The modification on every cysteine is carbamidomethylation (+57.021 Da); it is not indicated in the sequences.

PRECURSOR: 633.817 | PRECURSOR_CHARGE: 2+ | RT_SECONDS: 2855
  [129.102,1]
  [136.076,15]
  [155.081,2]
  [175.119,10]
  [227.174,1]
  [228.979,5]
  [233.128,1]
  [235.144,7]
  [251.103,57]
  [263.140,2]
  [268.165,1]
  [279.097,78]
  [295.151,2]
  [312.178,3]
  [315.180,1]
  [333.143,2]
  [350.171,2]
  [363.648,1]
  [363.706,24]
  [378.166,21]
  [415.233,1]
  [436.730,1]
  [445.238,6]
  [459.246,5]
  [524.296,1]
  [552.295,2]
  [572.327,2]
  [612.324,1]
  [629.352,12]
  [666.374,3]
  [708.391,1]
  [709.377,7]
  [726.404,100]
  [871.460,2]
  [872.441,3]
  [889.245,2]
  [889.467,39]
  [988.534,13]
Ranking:
  DYVYPGLFHR, probability 99%
Formula: C61H83N15O15
Monoisotopic mass: 1265.6193 Da
Matched intensity: 95%
Backbone bonds with an ion: 8 of 9
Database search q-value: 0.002
Order not fixed by the main ion series: D1-Y2
Peak identities:
136.076: immonium Y
155.081: int. PG
175.119: y1+
235.144: int. YV-CO
251.103: a2+
263.140: int. YV
268.165: int. PGL
279.097: b2+
295.151: y2-NH3+
312.178: y2+
315.180: y5++
350.171: a3+
363.706: y6++
378.166: b3+
415.233: int. PGLF
445.238: y7++
459.246: y3+
552.295: int. PGLFH
572.327: y4+
612.324: y5-NH3+
629.352: y5+
709.377: y6-NH3+
726.404: y6+
872.441: y7-NH3+
889.467: y7+
988.534: y8+

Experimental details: Conditions of this sample: organism: Metallosphaera javensis and Candidatus Micrarchaeota ARM-1; material: whole cells; treatment: co-culture with symbiont ARM-1. Proteolytic enzyme: trypsin. The peptide ions were fragmented by HCD; the mass spectrometer was Orbitrap Exploris 480.